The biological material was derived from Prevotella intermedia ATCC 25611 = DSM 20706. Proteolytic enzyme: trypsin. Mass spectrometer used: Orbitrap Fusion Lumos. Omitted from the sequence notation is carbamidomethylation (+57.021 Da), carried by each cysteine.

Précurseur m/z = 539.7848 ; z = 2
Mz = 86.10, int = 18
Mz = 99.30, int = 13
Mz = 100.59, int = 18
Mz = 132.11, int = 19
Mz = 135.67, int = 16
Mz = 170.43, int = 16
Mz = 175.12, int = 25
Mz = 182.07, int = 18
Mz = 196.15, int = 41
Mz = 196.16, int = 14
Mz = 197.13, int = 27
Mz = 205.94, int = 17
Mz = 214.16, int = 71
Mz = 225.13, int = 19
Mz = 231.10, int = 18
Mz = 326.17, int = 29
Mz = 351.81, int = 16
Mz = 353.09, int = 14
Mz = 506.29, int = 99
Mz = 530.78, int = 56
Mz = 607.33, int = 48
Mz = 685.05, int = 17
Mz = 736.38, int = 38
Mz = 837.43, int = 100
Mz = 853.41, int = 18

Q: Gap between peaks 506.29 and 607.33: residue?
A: The separation is 101.04, consistent with threonine (T) at residue mass 101.05.

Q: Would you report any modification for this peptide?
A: Modifications to report: none.

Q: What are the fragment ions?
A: imm. L/I 86.10 | y1+ 175.12 | a2+ 214.16 | b2-NH3+ 225.13 | internal-TE 231.10 | b3-NH3+ 326.17 | y4+ 506.29 | precursor-H2O++ 530.78 | y5+ 607.33 | y6+ 736.38 | y7+ 837.43

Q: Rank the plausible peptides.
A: {"QITETPPHR": "99%"}